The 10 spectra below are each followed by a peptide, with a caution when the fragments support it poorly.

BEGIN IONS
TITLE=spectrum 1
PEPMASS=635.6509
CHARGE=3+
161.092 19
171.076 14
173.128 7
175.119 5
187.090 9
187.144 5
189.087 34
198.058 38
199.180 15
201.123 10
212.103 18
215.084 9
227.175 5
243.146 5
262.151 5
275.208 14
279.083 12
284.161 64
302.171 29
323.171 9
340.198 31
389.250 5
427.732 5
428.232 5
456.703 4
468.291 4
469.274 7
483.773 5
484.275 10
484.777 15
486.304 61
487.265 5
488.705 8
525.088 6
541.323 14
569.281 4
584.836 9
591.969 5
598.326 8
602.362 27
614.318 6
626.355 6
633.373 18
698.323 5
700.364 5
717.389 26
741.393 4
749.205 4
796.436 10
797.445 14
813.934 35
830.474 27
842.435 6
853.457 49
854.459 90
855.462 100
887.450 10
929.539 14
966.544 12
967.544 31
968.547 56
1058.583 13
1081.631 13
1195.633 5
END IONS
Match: MM(ox)GGLGFHEVLN(deam)NLISR - 98%
Elemental formula: C82H133N23O25S2; Precursor error: +1.3 ppm; Precursor neutral mass: 1903.931 Da
Annotated peaks: 175.119 y_1, 215.084 b_2-CH4SO, 262.151 y_2, 279.083 b_2, 488.705 b_9(2+), 591.969 y_16(3+), 598.326 y_10(2+), 602.362 y_5, 614.318 parent-CH4SO(3+), 700.364 y_12(2+), 717.389 y_6, 813.934 y_15(2+), 830.474 y_7, 887.450 y_16(2+), 929.539 y_8, 1058.583 y_9, 1195.633 y_10

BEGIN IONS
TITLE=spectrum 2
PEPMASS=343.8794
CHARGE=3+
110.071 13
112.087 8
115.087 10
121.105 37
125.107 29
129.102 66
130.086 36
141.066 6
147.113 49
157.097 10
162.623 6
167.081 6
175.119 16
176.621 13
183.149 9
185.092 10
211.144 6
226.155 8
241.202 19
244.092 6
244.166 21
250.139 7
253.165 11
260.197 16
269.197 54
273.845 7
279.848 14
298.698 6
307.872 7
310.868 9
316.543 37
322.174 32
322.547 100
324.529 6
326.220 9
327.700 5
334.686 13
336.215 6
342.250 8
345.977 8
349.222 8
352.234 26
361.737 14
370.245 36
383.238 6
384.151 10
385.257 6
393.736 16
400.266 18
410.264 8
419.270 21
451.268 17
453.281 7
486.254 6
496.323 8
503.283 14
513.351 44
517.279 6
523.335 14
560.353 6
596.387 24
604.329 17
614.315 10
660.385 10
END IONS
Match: KVTM(cam)LRPK - 75%; alternatively anything else - 25%
Precursor neutral mass: 1028.616 Da
Annotated peaks: 112.087 immonium R-NH3, 129.102 y_1-H2O, 130.086 y_1-NH3, 147.113 y_1, 211.144 b_2-NH3, 226.155 y_2-H2O, 244.166 y_2, 250.139 b_4-H2O(2+), 383.238 y_3-NH3, 393.736 b_6(2+), 400.266 y_3, 451.268 y_7(2+), 496.323 y_4-NH3, 513.351 y_4, 517.279 b_4

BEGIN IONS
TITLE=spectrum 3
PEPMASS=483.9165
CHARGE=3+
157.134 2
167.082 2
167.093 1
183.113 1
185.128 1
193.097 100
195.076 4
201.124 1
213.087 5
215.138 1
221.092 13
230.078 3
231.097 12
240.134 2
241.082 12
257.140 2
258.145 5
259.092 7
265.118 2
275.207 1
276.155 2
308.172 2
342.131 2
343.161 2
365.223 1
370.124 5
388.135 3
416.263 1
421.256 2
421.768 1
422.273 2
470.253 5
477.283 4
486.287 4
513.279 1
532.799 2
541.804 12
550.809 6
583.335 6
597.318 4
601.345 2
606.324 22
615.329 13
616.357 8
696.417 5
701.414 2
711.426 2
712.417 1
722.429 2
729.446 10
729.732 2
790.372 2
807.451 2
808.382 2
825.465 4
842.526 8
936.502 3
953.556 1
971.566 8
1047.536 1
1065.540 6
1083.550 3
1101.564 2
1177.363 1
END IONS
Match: GYEEEIIH(cam)FKK - 90%
Elemental formula: C67H100N16O20; Precursor error: -1.6 ppm; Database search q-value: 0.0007; Precursor neutral mass: 1448.728 Da
Annotated peaks: 193.097 a_2, 221.092 b_2, 231.097 int. EE-CO, 241.082 int. EE-H2O, 259.092 int. EE, 275.207 y_2, 308.172 int. IH(cam), 365.223 y_5(2+), 370.124 int. EEE-H2O, 388.135 int. EEE, 421.256 int. IIH(cam), 421.768 y_6(2+), 422.273 y_3, 470.253 int. H(cam)FK, 477.283 y_7-H2O(2+), 486.287 y_7(2+), 541.804 y_8-H2O(2+), 550.809 y_8(2+), 583.335 int. IH(cam)FK, 606.324 y_9-H2O(2+), 615.329 y_9(2+), 616.357 y_4, 712.417 y_5-NH3, 729.446 y_5, 842.526 y_6, 953.556 y_7-H2O, 971.566 y_7

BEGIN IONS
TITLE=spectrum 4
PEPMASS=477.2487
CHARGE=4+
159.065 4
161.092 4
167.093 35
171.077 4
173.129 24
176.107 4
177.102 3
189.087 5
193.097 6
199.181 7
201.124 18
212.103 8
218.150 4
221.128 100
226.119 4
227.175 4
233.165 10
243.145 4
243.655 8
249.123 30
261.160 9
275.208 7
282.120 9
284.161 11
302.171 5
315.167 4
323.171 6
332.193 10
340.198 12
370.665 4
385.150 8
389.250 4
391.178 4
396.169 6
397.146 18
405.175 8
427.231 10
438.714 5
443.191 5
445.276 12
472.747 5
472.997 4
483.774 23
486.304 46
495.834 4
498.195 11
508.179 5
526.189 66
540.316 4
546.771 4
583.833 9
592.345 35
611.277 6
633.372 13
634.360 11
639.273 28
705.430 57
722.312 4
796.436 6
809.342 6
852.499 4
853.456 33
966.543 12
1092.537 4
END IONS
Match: H(cam)SDELTSLLGYFPNKK - 45%; alternatively (cam)-HSDELTSLLGYFPNKK - 25%; alternatively anything else - 30%
Precursor neutral mass: 1904.966 Da
Annotated peaks for the leading candidate: 161.092 int. TS-CO, 167.093 a_1, 171.077 int. TS-H2O, 173.129 int. SL-CO, 189.087 int. TS, 199.181 int. LL-CO, 201.124 int. SL, 212.103 int. PN, 227.175 int. LL, 243.145 int. NK, 243.655 y_4(2+), 275.208 y_2, 282.120 b_2, 284.161 int. LTS-H2O, 302.171 int. LTS, 340.198 int. PNK, 370.665 b_6(2+), 389.250 y_3, 397.146 b_3, 405.175 b_7-H2O(2+), 427.231 y_7(2+), 472.747 parent-H2O(4+), 472.997 parent-H2O(4+) 13C, 483.774 y_8(2+), 486.304 y_4, 498.195 a_4, 508.179 b_4-H2O, 526.189 b_4, 540.316 y_9(2+), 546.771 b_10-H2O(2+), 583.833 y_10(2+), 611.277 a_5, 633.372 y_5, 634.360 y_11(2+), 639.273 b_5, 722.312 b_6-H2O, 796.436 y_6, 809.342 b_7-H2O, 853.456 y_7, 966.543 y_8, 1092.537 b_10-H2O

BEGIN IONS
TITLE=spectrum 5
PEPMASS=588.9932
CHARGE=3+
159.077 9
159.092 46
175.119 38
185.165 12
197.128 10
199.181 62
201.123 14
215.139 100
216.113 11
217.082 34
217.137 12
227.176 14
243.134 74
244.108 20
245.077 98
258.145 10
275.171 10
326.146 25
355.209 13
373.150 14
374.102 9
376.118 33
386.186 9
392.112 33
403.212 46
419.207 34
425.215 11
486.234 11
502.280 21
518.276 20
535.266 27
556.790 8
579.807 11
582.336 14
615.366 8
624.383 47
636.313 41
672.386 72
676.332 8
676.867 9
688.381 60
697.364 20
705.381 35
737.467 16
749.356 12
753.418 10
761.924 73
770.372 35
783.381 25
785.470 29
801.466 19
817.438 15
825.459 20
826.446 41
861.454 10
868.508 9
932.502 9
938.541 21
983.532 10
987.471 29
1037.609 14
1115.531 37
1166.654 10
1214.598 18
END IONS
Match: IELGWEVIKDH(cam)LQK - 70%; alternatively anything else - 30%
Precursor neutral mass: 1763.958 Da
Annotated peaks: 159.092 immonium W, 215.139 a_2, 243.134 b_2, 258.145 y_2-NH3, 275.171 y_2, 373.150 int. GWE, 486.234 int. ELGW, 582.336 y_4, 676.867 y_10(2+), 697.364 y_5, 705.381 y_11(2+), 761.924 y_12(2+), 817.438 y_13-H2O(2+), 825.459 y_6, 826.446 y_13(2+), 938.541 y_7, 1037.609 y_8, 1166.654 y_9

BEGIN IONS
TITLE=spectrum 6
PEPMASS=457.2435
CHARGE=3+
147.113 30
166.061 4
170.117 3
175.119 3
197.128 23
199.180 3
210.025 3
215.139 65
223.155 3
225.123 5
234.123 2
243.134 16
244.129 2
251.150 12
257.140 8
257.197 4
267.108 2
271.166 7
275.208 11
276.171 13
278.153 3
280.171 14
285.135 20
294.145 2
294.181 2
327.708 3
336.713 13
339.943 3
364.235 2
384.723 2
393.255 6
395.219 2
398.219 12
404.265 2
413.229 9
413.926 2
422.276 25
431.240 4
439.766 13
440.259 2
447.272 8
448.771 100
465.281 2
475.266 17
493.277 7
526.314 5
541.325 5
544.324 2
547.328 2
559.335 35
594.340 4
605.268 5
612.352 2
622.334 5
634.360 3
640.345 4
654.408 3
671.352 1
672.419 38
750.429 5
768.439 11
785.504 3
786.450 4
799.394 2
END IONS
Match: EIEHNLSK(fo)IMK - 45%; alternatively EIEHNLSKIMK(fo) - 5%; alternatively anything else - 50%
Precursor neutral mass: 1368.709 Da
Annotated peaks for the leading candidate: 147.113 y_1, 215.139 a_2, 225.123 b_2-H2O, 243.134 b_2, 278.153 y_2, 547.328 y_4, 605.268 b_5-H2O, 634.360 y_5

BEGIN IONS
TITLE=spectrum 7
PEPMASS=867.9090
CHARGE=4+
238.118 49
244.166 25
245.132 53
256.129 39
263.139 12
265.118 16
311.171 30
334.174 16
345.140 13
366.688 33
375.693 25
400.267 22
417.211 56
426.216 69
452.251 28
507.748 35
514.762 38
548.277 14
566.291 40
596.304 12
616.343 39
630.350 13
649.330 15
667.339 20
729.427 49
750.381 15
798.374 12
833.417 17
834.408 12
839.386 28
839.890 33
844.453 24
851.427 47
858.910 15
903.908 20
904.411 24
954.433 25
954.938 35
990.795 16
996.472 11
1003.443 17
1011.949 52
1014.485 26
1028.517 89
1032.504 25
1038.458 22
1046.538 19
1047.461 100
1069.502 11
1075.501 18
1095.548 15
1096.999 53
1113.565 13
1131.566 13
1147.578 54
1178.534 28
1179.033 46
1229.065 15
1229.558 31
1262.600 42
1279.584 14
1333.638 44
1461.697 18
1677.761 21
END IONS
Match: LMPSAPVNTTTYVADTESEQADTW(ox)DLSERPK - 75%; alternatively anything else - 25%
Precursor neutral mass: 3467.607 Da
Annotated peaks: 238.118 int. PSA-H2O, 244.166 y_2, 245.132 b_2, 256.129 int. PSA, 263.139 int. YV, 265.118 int. TY, 311.171 int. PVN, 334.174 int. YVA, 345.140 int. SEQ, 400.267 y_3, 452.251 int. PSAPV, 514.762 y_8-H2O(2+), 566.291 int. PSAPVN, 616.343 y_5, 729.427 y_6, 839.386 y_14(2+), 839.890 y_14(2+) 13C, 844.453 y_7, 903.908 y_15(2+), 904.411 y_15(2+) 13C, 954.433 y_16(2+), 954.938 y_16(2+) 13C, 1003.443 y_17-NH3(2+), 1011.949 y_17(2+), 1028.517 y_8-H2O, 1038.458 y_18-H2O(2+), 1046.538 y_8, 1047.461 y_18(2+), 1075.501 y_29(3+), 1095.548 b_11-H2O, 1096.999 y_19(2+), 1113.565 b_11, 1147.578 y_9, 1178.534 y_20(2+), 1179.033 y_20(2+) 13C, 1229.065 y_21(2+), 1229.558 y_21(2+) 13C, 1262.600 y_10, 1279.584 y_22(2+), 1333.638 y_11, 1461.697 y_12, 1677.761 y_14

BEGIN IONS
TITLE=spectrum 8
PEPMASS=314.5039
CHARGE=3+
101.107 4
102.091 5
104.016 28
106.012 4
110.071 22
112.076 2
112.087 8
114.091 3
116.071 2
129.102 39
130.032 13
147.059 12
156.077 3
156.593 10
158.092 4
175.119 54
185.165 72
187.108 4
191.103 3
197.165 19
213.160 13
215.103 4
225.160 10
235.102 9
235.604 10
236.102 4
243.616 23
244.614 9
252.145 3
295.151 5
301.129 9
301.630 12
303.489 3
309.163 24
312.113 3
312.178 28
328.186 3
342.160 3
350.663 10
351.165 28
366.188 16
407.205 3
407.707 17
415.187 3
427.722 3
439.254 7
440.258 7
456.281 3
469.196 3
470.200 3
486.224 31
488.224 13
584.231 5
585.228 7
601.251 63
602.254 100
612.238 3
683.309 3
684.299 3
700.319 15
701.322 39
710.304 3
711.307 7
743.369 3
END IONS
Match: KLVDC(pam)HR - 90%
Elemental formula: C39H68N14O11S; Precursor error: -1.5 ppm; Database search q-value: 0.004; Precursor neutral mass: 940.490 Da
Annotated peaks: 101.107 a_1, 110.071 immonium H, 112.087 immonium R-NH3, 156.593 y_2(2+), 158.092 y_1-NH3, 175.119 y_1, 225.160 b_2-NH3, 235.102 y_3-NH3(2+), 243.616 y_3(2+), 295.151 y_2-NH3, 301.129 y_4(2+), 312.178 y_2, 328.186 int. LVD, 350.663 y_5(2+), 407.205 y_6(2+), 439.254 b_4-NH3, 456.281 b_4, 469.196 y_3-NH3, 486.224 y_3, 584.231 y_4-NH3, 601.251 y_4, 700.319 y_5

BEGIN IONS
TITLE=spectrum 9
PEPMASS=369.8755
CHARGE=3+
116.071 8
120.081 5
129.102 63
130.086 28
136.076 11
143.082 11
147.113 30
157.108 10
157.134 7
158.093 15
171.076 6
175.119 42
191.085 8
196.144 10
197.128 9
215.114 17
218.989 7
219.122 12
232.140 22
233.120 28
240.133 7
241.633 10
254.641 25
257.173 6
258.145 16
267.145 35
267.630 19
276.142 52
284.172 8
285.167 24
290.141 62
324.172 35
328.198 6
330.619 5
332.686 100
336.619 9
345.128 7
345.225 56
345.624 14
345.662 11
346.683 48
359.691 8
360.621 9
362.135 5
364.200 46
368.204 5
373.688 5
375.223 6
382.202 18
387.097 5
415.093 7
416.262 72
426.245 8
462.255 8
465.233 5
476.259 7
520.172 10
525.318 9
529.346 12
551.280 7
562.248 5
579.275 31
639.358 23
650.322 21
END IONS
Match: RNH(cam)NLALGR - 65%; alternatively (cam)-RNHNLALGR - 5%; alternatively anything else - 30%
Precursor neutral mass: 1106.605 Da
Annotated peaks for the leading candidate: 157.108 y_1-H2O, 158.093 y_1-NH3, 175.119 y_1, 215.114 y_2-NH3, 232.140 y_2, 233.120 b_3(2+), 290.141 b_4(2+), 328.198 y_3-NH3, 345.225 y_3, 346.683 b_5(2+), 364.200 parent-NH3(3+), 373.688 b_6-NH3(2+), 382.202 b_6(2+), 416.262 y_4, 465.233 b_3, 476.259 y_8(2+), 529.346 y_5, 551.280 a_4, 562.248 b_4-NH3, 579.275 b_4

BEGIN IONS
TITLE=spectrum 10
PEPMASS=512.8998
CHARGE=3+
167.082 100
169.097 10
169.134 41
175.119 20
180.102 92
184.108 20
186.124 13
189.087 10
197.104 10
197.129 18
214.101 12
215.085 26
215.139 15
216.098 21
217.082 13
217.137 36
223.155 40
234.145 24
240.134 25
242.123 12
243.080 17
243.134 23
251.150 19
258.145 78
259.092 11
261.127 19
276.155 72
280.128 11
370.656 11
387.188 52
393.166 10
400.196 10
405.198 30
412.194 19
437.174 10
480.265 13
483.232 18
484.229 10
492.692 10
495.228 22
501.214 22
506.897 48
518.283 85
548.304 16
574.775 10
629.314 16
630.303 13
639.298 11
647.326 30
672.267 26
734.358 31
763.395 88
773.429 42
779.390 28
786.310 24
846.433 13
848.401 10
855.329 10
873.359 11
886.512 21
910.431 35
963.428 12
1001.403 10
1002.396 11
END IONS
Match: QMEK(cam)DNSELEEK - 70%; alternatively anything else - 30%
Precursor neutral mass: 1535.678 Da
Annotated peaks: 243.080 b_2-NH3, 258.145 y_2-H2O, 276.155 y_2, 387.188 y_3-H2O, 393.166 b_6-H2O(2+), 405.198 y_3, 437.174 b_7-NH3(2+), 506.897 parent-H2O(3+), 518.283 y_4, 574.775 y_9(2+), 629.314 y_5-H2O, 630.303 y_5-NH3, 639.298 y_10(2+), 647.326 y_5, 672.267 b_5-NH3, 734.358 y_6, 786.310 b_6-NH3, 848.401 y_7, 963.428 y_8, 1001.403 b_8-H2O

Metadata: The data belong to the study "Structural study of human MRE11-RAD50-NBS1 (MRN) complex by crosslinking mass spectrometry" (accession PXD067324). The sample comes from Homo sapiens. Crosslinking mass spectrometry of purified recombinant human MRE11-RAD50-NBS1 (MRN) complex bound to DNA in the presence of ATM, to support cryo-EM structural models of DNA end sensing. One crosslinked gel sample was injected twice with two stepped collision energy settings. Peptides were generated by digestion with trypsin. For these measurements the instrument was Orbitrap Exploris 480. Fragment peaks have been charge-reduced to 1+ wherever their charge could be determined.